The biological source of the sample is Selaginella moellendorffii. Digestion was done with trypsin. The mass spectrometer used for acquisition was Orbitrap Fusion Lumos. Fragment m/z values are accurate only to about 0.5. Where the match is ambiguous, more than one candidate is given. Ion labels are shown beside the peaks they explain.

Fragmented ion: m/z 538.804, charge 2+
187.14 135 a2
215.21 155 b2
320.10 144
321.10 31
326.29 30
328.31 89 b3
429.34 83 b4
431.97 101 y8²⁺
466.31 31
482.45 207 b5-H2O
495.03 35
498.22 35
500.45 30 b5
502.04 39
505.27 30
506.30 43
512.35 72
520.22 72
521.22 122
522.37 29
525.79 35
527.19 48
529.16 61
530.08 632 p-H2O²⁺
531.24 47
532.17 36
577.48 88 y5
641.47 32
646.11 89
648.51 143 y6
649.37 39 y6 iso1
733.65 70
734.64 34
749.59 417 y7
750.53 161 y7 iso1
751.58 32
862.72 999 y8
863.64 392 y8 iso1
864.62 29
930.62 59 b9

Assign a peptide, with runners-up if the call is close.
TLLTAMEGLK
Certainty: very strong
Runners-up: none

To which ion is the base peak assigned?
What appears at m/z 862.72 is y8, namely the last 8 residues (LTAMEGLK), charge 1+.

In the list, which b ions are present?
b2, b3, b4, b5 and b9.

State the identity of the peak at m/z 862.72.
It is y8 at m/z 862.72: the last 8 residues (LTAMEGLK), charge 1+.